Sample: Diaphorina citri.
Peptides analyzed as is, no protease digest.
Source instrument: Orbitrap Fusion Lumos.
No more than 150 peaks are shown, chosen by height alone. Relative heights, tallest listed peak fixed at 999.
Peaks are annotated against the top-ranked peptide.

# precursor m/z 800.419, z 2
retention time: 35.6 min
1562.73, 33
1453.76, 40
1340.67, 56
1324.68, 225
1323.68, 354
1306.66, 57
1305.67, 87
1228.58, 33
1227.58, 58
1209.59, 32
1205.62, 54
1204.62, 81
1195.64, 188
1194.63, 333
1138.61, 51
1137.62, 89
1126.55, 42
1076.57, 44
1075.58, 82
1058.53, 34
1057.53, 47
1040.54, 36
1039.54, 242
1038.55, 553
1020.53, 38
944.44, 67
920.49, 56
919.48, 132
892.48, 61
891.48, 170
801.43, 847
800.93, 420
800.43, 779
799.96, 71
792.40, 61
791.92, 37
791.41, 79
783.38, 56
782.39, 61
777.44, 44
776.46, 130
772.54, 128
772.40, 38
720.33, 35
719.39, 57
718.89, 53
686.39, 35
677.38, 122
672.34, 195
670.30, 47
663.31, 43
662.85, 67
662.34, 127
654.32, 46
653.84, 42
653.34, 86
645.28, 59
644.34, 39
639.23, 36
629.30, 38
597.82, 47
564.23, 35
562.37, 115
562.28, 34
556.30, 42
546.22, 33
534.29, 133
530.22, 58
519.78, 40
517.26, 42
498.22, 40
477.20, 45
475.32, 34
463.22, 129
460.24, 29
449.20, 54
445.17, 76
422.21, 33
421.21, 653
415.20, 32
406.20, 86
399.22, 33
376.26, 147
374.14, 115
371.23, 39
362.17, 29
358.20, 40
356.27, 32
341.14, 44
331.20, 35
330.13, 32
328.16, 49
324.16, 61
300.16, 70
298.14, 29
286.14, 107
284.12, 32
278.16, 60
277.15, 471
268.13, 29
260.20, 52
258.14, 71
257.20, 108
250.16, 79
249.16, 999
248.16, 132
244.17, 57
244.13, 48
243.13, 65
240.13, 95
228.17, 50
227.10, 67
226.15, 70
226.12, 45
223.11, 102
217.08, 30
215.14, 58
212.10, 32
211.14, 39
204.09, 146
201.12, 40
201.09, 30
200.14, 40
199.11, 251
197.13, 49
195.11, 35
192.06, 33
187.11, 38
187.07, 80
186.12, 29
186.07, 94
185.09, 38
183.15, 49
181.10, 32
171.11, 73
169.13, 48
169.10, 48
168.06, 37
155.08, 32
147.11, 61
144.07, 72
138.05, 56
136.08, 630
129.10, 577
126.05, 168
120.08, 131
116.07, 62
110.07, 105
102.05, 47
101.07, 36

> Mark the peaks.
y1-H2O+	102.05
F immonium	120.08
Y immonium	136.08
internal SV-H2O	169.10
internal EG	187.07
internal SV	187.11
internal LE-CO	215.14
internal VK	228.17
internal LE	243.13
y2+	248.16
a2+	249.16
a2+ isotope	250.16
internal KK	257.20
internal EGV-H2O	268.13
b2+	277.15
b2+ isotope	278.16
internal EGV	286.14
internal LEG	300.16
internal DVD	330.13
internal VKK	356.27
internal VFD	362.17
y3+	376.26
internal LEGV	399.22
b3+	406.20
b4+	463.22
y4+	475.32
internal FDVD	477.20
y9++	519.78
a5+	534.29
b5+	562.28
y11++	597.82
y12-H2O++	653.34
y12-H2O++ isotope	653.84
y12++	662.34
y12++ isotope	662.85
y6+	677.38
y13++	718.89
y13++ isotope	719.39
y7+	776.46
p-H2O++	791.41
y8+	891.48
y8+ isotope	892.48
y9-H2O+	1020.53
y9+	1038.55
y9+ isotope	1039.54
y10+	1137.62
y11+	1194.63
y11+ isotope	1195.64
y12-H2O+	1305.67
y12-NH3+	1306.66
y12+	1323.68
y12+ isotope	1324.68

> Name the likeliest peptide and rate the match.
YLEGVFDVDSVKKT
Confidence: 99%

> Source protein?
Uncharacterized protein LOC103510457 isoform X1 (LOC103510457, A0A1S4ECX3), residues 274 to 287.

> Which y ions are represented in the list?
y2, y3, y4, y6, y7, y8, y9, y10, y11, y12 and y13.

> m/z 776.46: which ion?
It is y7+ at m/z 776.46: the last 7 residues (VDSVKKT), charge 1+.

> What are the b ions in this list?
b2, b3, b4 and b5.